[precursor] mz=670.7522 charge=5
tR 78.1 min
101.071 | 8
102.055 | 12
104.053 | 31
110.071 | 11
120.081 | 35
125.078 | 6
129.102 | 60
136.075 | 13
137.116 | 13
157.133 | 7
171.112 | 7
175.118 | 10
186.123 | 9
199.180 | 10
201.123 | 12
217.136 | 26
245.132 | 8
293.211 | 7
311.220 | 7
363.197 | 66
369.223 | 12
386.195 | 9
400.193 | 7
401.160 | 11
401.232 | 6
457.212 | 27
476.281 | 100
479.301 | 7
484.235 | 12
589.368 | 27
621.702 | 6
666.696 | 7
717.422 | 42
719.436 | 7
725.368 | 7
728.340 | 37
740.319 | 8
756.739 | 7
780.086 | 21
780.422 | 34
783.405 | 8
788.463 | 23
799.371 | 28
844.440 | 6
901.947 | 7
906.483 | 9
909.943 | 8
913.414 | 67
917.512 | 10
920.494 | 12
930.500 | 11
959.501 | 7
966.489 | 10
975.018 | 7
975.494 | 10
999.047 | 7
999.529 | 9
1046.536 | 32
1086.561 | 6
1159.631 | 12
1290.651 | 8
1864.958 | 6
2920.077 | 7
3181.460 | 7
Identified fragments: y1 +R (175.118), y3 +ST (363.197), y4 +I (476.281), y5 +I (589.368), y7 +GA (717.422), y8 +A (788.463), y9 +E (917.512), y10 +E (1046.536), y11 +I (1159.631), y12 +M (1290.651), y18 2+ (930.500), y19 2+ +H (999.047), y23 3+ (780.086), b2 +IM (245.132), b3 +R (401.232), b3 2+ (201.123), b6 +PDD (728.340), b7 +A (799.371), b7 2+ (400.193), b8 +N (913.414), b8 2+ (457.212), b18 2+ (909.943), b19 2+ +L (966.489), a2 (217.136), VA internal (171.112), immonium E (102.055), immonium M (104.053), immonium H (110.071), y23 3+ 13C (780.422)
Plausible peptides:
#1 IMRPDDANVAGNVHGGTILKMIEEAGAIISTR | 99%
Calculated monoisotopic mass: 3348.7282 Da | Precursor error: -1.1 ppm | Share of listed intensity explained: 65% | Taxon: Homo sapiens

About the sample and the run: organism=Homo sapiens. Conditions of this sample: material: cell lysate; method: SILAC, Q Exactive; silac pair: MCF-10A vs MCF-7. The protein sample was treated with trypsin for digestion. Precursor fragmentation: HCD.